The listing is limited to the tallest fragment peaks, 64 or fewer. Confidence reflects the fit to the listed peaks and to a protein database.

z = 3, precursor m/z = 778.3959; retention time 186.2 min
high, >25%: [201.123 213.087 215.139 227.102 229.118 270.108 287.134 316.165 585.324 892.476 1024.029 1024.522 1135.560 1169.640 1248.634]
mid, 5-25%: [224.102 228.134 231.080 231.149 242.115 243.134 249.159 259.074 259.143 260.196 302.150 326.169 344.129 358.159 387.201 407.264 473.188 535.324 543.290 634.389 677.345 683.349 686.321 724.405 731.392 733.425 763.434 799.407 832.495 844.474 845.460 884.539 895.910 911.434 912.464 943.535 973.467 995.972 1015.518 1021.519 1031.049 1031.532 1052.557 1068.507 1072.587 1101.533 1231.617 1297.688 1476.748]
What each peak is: 260.20 -> y2 +LK; 407.26 -> y3 +F; 535.32 -> y4 +Q; 634.39 -> y5 +V; 763.43 -> y6 +E; 892.48 -> y7 +E; 1021.52 -> y8 +E; 1135.56 -> y9 +N; 1248.63 -> y10 +I; 1476.75 -> y12 +DI; 1024.03 -> y17(2+); 287.13 -> b2 +(carb)-KD; 1231.62 -> y10-NH3; 1015.52 -> y17-NH3(2+); 270.11 -> b2-NH3; 1068.51 -> b9-NH3; 344.13 -> int PDM; 358.16 -> int EEV; 686.32 -> int PDMVKD; 1024.52 -> y17(2+) iso1
Potential peptides:
1. (carb)-KDPDMVKDIINEEEVQFLK	99%
Modified residues: carbamylation on the N-terminus
Theoretical neutral mass: 2332.1621 Da
Precursor error: +1.6 ppm
Share of listed intensity explained: 37%
Bonds covered: 11 of 18
Species: Homo sapiens
Measured neutral mass: 2332.166 Da
Order taken from the database: K1-D2, P3-K7, D8-I9, L18-K19

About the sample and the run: Sampled organism(s): Homo sapiens. The sample: strain: LoVo. Digestion of the proteins employed trypsin. Fragmentation mode: HCD.